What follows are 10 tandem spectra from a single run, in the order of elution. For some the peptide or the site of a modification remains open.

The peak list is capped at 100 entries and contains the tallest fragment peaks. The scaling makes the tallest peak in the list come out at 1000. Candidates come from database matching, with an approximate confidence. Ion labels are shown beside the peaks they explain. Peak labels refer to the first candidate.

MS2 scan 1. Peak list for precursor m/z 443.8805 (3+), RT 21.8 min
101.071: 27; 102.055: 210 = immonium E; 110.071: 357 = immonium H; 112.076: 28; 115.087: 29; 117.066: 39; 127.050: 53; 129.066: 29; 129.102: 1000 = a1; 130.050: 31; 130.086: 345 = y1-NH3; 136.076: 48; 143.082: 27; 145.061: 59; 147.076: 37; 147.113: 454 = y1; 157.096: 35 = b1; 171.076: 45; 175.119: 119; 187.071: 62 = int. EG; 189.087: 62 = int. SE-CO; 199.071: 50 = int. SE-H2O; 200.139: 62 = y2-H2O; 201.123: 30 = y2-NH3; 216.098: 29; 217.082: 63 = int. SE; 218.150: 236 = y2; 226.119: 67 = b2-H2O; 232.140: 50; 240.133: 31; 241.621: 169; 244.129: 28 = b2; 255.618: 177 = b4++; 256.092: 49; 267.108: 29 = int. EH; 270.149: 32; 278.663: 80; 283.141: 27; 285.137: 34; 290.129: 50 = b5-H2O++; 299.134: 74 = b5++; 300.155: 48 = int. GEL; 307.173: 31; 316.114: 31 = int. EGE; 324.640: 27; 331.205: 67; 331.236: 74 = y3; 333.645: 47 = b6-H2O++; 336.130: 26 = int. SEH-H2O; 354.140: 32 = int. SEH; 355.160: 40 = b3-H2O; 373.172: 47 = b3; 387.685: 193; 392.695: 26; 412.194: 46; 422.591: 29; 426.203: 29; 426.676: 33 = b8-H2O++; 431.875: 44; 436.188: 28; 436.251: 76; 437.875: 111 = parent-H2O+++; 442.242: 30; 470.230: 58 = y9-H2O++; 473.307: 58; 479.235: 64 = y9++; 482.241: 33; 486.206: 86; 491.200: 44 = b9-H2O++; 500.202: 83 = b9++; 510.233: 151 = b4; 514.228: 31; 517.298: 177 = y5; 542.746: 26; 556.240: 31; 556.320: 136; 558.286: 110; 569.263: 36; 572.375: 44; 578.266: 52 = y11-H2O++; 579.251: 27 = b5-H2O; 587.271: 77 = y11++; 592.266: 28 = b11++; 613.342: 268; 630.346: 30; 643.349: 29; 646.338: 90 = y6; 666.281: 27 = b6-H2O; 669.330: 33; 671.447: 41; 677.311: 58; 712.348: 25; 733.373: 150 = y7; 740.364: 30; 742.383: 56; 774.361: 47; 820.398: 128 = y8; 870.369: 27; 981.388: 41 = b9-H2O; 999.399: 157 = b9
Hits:
  [+27.9949]-KSEHSSEGELAK (90%)

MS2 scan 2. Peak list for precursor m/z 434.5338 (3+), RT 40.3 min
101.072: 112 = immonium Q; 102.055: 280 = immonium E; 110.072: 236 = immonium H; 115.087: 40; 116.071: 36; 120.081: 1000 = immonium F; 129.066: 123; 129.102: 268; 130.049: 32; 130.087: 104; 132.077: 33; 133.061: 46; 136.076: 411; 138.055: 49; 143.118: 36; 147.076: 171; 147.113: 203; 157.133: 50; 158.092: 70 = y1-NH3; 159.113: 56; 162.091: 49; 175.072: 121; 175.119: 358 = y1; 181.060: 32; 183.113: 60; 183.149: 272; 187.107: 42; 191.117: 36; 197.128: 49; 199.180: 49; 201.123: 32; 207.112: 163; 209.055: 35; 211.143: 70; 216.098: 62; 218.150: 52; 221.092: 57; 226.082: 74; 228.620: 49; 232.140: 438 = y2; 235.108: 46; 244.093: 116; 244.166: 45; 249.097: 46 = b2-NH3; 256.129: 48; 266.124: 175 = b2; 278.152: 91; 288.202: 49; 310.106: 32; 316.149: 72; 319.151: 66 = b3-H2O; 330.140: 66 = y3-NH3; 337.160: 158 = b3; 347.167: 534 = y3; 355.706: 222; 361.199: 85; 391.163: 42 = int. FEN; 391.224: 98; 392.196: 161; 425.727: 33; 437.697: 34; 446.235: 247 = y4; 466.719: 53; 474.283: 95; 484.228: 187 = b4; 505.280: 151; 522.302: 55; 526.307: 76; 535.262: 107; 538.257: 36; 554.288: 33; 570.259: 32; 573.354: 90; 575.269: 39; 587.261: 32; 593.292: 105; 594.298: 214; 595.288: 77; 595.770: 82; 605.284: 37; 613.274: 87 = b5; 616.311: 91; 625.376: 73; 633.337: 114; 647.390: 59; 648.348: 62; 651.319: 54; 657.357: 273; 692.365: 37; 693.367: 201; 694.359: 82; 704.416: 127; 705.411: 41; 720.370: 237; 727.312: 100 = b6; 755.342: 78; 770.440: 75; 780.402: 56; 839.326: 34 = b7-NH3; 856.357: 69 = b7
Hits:
  HQAFENEVN[+0.9840]GR (99%)

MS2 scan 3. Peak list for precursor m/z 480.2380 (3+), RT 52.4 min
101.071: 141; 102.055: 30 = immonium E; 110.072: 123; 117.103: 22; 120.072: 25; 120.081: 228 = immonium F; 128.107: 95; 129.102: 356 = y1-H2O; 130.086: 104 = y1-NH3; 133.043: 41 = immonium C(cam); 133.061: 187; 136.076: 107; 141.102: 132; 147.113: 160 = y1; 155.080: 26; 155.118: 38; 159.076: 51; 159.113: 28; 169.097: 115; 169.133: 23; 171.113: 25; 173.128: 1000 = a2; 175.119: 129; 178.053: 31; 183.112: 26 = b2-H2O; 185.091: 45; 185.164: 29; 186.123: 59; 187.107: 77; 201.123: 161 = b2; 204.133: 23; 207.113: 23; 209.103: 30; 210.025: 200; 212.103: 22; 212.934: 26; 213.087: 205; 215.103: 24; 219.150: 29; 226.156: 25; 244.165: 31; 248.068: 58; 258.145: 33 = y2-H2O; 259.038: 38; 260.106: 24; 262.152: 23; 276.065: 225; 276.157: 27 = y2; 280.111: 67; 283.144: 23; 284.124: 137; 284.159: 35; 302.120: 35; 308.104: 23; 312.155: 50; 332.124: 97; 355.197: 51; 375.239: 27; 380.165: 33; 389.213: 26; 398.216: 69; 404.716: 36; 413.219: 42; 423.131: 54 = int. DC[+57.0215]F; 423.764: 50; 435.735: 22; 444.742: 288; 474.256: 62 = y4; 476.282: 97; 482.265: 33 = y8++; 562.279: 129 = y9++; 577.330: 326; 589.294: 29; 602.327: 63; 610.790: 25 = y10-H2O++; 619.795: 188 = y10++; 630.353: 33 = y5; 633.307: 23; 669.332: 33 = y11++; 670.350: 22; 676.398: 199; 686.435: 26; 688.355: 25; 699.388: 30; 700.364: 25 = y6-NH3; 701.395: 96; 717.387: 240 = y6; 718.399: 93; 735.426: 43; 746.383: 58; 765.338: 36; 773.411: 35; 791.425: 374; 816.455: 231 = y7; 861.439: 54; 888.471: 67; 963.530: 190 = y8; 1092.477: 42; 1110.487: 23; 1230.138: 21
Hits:
  TVDC[+57.0215]FVSRPTEK (99%)

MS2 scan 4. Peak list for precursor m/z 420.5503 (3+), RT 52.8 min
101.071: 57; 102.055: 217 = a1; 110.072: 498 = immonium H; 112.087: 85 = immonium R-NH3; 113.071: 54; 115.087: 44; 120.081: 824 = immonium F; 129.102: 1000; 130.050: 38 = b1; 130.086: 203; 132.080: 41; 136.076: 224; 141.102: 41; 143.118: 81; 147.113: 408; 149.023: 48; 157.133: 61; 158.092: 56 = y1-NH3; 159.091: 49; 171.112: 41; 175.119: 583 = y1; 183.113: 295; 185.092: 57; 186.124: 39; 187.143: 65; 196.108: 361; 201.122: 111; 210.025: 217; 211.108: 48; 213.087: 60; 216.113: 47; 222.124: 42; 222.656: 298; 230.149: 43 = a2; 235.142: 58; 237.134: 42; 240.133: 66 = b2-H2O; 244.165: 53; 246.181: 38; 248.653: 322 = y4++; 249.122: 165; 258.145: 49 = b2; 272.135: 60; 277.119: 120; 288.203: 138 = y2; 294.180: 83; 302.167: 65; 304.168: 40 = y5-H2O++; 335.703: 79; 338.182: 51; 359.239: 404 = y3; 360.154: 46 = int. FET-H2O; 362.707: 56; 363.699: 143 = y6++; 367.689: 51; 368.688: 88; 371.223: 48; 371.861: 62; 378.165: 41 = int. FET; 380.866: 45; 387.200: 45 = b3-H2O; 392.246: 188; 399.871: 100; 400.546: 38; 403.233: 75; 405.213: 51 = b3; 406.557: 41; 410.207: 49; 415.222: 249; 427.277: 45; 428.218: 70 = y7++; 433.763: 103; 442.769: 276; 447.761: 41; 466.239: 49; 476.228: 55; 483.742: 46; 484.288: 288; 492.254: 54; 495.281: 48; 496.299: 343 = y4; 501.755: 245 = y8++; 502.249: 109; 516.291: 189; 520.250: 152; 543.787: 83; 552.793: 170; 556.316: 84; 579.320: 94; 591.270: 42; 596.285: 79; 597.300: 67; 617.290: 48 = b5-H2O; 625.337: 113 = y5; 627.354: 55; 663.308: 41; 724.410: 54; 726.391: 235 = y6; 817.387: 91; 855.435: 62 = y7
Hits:
  [+27.9949]-TKFETEHALR (75%)
  T[+27.9949]KFETEHALR (10%)
  TK[+27.9949]FETEHALR (5%)

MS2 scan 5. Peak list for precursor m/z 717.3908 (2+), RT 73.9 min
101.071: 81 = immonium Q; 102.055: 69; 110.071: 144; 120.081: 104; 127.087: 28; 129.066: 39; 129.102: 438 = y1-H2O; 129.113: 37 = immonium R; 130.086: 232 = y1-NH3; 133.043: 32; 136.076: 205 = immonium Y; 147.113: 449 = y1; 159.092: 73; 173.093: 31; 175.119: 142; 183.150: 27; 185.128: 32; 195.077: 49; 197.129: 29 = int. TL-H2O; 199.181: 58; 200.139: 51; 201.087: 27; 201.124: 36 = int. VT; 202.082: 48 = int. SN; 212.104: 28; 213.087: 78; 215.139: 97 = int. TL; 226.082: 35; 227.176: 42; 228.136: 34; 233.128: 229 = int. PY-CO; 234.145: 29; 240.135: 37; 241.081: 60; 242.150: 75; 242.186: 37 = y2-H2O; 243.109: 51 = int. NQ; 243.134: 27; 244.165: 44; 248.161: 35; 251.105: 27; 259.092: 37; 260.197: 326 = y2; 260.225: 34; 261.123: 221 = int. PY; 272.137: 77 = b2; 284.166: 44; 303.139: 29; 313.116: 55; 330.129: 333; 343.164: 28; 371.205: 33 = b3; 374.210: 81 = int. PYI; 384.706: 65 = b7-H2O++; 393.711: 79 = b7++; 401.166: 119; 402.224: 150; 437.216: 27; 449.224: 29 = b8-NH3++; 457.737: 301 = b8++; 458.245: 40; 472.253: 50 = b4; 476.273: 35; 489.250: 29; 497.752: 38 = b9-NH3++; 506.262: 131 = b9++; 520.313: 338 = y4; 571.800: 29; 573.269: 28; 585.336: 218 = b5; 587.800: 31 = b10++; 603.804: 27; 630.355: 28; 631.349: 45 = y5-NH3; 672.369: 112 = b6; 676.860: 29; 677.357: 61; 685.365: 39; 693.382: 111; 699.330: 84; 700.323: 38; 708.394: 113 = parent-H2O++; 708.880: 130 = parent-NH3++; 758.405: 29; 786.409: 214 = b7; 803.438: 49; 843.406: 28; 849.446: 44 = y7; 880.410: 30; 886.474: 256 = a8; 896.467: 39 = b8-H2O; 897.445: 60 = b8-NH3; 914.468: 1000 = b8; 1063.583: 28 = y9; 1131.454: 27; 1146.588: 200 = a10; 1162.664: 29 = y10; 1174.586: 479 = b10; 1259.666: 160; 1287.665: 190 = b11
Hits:
  S[+27.9949]RVTLSNQPYIK (60%)
  [+27.9949]-SRVTLSNQPYIK (25%)
  none of these (15%)

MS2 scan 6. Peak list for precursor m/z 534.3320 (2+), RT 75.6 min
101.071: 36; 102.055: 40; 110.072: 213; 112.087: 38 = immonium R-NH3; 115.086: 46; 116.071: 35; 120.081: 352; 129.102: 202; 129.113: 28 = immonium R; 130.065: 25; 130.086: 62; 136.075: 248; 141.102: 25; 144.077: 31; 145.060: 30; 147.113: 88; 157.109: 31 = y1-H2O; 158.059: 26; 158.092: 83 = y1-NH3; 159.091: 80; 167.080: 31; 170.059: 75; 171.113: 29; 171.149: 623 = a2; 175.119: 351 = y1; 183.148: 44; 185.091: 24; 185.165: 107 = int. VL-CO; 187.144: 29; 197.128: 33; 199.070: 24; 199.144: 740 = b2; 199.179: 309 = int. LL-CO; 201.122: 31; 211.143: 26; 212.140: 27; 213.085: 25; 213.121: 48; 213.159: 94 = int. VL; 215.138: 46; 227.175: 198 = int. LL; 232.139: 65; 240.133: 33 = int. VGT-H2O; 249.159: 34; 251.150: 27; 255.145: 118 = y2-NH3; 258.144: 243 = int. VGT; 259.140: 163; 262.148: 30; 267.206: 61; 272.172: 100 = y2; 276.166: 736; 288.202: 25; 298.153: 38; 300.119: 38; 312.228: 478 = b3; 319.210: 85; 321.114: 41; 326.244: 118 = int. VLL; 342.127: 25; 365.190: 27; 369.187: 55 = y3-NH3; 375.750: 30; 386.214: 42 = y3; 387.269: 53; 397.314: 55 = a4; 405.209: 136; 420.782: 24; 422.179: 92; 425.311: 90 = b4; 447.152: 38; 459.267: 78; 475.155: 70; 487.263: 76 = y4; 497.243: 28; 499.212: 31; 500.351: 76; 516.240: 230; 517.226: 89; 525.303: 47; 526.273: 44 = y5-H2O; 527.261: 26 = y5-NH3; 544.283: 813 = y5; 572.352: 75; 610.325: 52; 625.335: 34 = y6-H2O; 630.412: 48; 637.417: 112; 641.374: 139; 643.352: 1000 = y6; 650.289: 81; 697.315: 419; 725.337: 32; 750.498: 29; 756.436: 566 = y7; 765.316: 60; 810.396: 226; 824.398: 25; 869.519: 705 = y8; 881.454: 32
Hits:
  VVLLVGTNPR (99%)

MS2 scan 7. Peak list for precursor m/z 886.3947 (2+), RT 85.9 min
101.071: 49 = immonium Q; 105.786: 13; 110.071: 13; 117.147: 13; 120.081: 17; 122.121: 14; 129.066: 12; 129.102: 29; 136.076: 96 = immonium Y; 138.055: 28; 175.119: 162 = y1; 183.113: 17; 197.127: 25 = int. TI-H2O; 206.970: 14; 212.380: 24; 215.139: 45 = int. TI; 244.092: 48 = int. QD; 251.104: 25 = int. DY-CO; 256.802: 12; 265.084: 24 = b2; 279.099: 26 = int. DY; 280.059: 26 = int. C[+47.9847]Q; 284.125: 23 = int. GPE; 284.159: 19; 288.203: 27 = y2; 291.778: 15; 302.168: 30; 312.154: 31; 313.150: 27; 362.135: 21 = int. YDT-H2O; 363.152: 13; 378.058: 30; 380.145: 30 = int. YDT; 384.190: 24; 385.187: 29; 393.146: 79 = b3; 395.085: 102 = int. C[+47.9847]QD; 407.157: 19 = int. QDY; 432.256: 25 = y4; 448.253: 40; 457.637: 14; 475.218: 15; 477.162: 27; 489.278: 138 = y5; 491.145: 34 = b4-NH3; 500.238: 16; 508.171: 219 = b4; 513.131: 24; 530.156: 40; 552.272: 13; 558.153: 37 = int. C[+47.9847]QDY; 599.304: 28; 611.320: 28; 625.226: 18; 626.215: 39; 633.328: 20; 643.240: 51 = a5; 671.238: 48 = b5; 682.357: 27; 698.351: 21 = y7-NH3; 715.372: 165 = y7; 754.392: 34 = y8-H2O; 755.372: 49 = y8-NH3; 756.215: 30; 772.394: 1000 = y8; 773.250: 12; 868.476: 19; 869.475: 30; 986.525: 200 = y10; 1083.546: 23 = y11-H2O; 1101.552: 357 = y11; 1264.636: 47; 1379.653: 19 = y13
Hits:
  LC[+47.9847]QDYDTIGPEGGSLR (90%)

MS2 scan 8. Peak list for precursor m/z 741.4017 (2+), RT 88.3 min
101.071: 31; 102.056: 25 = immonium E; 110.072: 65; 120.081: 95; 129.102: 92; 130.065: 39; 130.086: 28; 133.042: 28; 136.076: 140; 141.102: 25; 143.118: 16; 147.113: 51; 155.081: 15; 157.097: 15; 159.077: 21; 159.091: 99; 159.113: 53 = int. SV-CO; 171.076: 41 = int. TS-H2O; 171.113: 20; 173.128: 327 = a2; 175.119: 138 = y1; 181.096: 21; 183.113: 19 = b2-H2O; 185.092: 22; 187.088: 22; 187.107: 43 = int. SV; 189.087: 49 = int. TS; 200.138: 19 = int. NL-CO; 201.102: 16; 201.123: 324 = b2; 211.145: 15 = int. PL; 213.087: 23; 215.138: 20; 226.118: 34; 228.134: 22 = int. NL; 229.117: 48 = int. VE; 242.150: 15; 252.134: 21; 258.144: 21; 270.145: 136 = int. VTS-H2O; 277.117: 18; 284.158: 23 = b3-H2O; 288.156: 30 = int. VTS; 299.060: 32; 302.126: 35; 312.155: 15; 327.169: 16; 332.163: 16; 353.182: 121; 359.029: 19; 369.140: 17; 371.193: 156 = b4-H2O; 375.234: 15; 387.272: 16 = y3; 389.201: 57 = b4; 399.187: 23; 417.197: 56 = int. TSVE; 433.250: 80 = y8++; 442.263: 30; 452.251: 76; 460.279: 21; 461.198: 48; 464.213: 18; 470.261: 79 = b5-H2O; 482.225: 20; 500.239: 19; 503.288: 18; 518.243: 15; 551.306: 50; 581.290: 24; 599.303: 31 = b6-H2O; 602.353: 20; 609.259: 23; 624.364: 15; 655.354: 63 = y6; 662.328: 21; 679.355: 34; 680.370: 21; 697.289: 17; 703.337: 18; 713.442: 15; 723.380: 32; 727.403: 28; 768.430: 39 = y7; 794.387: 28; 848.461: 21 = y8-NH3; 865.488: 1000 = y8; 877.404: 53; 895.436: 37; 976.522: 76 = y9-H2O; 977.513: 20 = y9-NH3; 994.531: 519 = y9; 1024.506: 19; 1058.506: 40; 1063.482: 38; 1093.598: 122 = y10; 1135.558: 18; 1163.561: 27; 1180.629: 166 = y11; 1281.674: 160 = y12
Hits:
  TVTSVEPLN[-17.0265]GNLVR (35%)
  TVTSVEPLNGN[-17.0265]LVR (35%)
  none of these (30%)

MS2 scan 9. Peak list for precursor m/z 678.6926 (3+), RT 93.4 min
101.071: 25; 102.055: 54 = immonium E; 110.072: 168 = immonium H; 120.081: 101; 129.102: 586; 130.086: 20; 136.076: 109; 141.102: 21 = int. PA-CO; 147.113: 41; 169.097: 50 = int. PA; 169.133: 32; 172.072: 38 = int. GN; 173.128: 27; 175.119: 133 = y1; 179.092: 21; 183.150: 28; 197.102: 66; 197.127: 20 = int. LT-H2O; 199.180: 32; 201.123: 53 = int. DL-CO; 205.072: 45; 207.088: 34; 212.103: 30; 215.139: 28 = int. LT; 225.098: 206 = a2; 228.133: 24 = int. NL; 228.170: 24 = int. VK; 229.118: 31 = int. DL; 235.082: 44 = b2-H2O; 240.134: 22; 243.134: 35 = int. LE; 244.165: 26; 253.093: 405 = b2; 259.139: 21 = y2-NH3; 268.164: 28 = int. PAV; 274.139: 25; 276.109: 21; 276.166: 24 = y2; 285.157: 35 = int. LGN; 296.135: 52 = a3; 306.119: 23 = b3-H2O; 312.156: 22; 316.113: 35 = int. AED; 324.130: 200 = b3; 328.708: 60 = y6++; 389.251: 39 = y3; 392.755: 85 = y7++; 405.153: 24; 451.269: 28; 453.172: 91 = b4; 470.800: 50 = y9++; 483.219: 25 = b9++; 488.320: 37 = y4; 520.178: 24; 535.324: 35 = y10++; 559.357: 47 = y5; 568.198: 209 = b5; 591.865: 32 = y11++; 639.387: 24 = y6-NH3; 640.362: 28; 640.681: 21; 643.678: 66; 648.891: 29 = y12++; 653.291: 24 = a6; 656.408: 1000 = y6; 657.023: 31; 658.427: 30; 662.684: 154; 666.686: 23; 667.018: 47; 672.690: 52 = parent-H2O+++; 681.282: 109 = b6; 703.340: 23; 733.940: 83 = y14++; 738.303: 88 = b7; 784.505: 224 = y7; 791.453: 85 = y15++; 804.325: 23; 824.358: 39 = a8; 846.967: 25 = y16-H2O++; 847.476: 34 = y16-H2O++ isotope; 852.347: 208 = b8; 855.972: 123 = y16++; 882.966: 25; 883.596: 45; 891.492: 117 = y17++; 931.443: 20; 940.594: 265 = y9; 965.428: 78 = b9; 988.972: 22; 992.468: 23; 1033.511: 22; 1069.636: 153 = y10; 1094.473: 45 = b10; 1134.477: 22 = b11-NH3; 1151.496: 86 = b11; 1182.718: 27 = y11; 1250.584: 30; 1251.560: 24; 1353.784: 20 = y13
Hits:
  [+27.9949]-SHAEDLGNLEGVKPAVLTR (65%)
  S[+27.9949]HAEDLGNLEGVKPAVLTR (20%)
  none of these (15%)

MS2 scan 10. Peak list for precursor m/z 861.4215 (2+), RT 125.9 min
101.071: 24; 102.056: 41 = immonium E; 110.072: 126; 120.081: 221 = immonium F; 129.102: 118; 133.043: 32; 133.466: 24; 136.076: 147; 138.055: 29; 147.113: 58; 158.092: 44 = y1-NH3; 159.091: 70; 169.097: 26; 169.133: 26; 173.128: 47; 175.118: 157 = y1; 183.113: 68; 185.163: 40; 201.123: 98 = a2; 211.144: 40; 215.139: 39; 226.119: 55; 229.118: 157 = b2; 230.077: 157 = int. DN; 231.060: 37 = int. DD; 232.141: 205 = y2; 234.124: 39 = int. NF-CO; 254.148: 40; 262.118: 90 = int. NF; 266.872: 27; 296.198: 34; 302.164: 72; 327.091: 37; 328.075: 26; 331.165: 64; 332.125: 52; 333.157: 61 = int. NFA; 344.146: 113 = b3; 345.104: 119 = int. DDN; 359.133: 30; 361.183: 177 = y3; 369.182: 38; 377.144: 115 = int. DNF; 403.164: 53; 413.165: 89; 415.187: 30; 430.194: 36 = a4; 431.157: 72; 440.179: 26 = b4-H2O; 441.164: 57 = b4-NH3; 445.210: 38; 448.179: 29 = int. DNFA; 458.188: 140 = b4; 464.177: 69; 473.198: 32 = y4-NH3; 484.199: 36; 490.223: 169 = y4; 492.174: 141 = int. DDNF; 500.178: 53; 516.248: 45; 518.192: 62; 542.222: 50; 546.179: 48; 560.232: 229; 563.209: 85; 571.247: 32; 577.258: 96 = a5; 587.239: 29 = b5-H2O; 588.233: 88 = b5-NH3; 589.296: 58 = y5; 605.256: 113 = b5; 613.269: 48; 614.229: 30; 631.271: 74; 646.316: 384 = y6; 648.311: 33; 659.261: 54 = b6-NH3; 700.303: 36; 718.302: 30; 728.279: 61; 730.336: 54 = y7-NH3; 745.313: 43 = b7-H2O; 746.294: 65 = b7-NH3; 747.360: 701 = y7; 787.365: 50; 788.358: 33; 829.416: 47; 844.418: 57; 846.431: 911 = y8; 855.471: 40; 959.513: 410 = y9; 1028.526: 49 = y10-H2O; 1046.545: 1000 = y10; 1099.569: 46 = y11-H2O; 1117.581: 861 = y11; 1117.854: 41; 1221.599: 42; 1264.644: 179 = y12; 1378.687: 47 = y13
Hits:
  LDDNFASIVTGVEEGR (99%)

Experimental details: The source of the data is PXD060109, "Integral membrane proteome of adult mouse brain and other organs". Source organism: Mus musculus. Experimental condition: genotype: wild type; material: spleen; extract: integral membrane fraction (carbonate-extracted); time: adult. For digestion, trypsin was used.